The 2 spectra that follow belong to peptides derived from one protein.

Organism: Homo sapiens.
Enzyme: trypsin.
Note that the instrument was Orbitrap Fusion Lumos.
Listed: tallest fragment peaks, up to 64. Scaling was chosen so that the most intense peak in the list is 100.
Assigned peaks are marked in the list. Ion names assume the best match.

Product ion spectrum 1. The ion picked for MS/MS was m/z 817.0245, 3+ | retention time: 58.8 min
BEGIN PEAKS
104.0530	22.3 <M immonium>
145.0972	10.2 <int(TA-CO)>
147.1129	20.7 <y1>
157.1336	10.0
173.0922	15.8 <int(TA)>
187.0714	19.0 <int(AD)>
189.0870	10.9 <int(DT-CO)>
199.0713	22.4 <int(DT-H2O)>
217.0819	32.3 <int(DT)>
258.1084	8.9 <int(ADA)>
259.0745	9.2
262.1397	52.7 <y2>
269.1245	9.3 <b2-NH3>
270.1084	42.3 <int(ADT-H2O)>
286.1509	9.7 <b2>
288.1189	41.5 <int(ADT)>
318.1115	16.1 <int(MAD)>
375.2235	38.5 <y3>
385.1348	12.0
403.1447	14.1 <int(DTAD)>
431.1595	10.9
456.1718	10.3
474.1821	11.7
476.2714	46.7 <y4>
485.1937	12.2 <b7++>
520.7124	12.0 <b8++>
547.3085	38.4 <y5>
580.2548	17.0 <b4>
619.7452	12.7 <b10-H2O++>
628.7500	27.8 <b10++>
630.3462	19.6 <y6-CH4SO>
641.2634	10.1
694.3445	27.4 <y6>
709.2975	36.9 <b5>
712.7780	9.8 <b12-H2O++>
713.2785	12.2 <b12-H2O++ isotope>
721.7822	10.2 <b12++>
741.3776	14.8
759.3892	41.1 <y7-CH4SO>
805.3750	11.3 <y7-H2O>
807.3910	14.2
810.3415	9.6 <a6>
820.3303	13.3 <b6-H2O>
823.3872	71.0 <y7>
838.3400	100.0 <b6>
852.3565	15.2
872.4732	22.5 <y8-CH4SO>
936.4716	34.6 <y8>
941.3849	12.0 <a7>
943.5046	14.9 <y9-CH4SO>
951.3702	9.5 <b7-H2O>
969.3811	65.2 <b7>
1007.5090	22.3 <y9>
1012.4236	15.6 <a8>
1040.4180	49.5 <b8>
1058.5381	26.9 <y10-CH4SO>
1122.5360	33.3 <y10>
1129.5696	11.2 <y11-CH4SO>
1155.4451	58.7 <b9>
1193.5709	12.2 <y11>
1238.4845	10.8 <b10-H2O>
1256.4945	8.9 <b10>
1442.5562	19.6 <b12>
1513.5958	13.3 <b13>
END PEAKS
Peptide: ERYMEEMADTADAIEM[+15.9949]ATLDK - high, 99%

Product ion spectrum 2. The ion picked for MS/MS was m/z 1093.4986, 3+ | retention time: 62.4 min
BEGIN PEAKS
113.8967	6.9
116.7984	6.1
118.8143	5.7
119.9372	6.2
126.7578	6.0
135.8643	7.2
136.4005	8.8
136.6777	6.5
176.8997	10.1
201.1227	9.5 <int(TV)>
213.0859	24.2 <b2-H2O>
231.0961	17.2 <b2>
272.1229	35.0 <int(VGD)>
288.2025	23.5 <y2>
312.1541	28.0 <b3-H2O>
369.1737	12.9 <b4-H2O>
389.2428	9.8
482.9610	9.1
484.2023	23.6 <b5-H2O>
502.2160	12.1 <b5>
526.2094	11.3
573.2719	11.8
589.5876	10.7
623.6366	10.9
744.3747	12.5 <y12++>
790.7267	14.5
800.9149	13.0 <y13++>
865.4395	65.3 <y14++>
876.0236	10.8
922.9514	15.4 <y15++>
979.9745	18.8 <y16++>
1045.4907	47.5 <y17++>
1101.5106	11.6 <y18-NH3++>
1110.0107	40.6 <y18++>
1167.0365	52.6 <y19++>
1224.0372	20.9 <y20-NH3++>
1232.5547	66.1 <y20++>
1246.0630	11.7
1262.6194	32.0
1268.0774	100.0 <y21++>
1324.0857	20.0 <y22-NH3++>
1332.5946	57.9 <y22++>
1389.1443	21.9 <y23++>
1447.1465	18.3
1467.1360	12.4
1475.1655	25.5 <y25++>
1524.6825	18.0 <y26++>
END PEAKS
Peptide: ETVGDLEAMNEMNDELQENARETELELR - high, 99%

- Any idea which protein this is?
  Dynactin subunit 1 (DCTN1, Q14203).

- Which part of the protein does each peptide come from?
  ERYMEEMADTADAIEMATLDK (291-311), ETVGDLEAMNEMNDELQENARETELELR (459-486).

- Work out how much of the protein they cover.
  The sequence coverage is 49 of 1278 residues, equal to 4%.